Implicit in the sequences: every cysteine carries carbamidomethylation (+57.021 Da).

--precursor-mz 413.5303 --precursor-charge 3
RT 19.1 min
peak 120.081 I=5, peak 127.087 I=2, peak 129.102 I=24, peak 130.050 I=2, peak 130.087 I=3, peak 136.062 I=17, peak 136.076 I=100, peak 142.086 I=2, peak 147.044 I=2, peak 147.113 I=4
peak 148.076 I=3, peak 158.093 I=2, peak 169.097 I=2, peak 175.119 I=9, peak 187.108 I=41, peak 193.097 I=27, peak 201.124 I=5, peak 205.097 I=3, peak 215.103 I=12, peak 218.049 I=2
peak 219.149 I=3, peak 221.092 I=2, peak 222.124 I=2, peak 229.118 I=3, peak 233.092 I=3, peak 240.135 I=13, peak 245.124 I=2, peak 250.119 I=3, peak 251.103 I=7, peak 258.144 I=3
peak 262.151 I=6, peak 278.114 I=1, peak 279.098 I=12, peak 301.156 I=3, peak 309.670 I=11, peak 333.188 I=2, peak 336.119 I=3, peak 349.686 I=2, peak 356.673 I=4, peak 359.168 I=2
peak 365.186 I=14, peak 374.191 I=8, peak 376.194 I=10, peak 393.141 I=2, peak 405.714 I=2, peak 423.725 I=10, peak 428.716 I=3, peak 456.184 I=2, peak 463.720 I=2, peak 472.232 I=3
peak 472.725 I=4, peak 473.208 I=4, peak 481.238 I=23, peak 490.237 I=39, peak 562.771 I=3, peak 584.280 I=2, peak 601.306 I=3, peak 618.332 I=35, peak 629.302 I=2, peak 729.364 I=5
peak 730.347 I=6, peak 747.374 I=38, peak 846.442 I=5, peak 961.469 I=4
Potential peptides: {"GGYDVEKNNSR": "99%"}
Elemental formula: C50H79N17O20
Theoretical neutral mass: 1237.5687 Da
Precursor mass error: +0.3 ppm
Protein: Histone H1.5 (H1-5, P16401)
Location: 72-82
Taxon: Homo sapiens
Observed mass: 1237.569 Da
Fragment matches: 136.076 (Imm-Y) | 158.093 (y1-NH3) | 175.119 (y1) | 187.108 (int(DV-CO)) | 193.097 (int(GY-CO)) | 201.124 (int(VE-CO)) | 215.103 (int(DV)) | 221.092 (int(GY)) | 229.118 (int(VE)) | 240.135 (int(EK-H2O)) | 245.124 (y2-NH3) | 250.119 (a3) | 251.103 (int(YD-CO)) | 258.144 (int(EK)) | 262.151 (y2) | 278.114 (b3) | 279.098 (int(YD)) | 301.156 (y5-NH3²⁺) | 309.670 (y5²⁺) | 336.119 (int(GYD)) | 359.168 (y3-NH3) | 365.186 (y6-H2O²⁺) | 374.191 (y6²⁺) | 376.194 (y3) | 393.141 (b4) | 423.725 (y7²⁺) | 472.232 (y4-H2O) | 472.725 (y8-NH3²⁺) | 473.208 (y4-NH3) | 481.238 (y8²⁺) | 490.237 (y4) | 562.771 (y9²⁺) | 601.306 (y5-NH3) | 618.332 (y5) | 729.364 (y6-H2O) | 730.347 (y6-NH3) | 747.374 (y6) | 846.442 (y7) | 961.469 (y8)

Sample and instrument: Sample origin: Homo sapiens. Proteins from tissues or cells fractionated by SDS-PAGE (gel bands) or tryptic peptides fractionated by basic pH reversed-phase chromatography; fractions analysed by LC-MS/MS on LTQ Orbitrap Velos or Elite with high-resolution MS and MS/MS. Sample details: clinical group: histologically normal; time: fetal; material: liver; extract: basic reversed-phase peptide fractionation; method: basic reversed-phase fractionation, LTQ Orbitrap Elite; fraction: 13. Frag. method: HCD.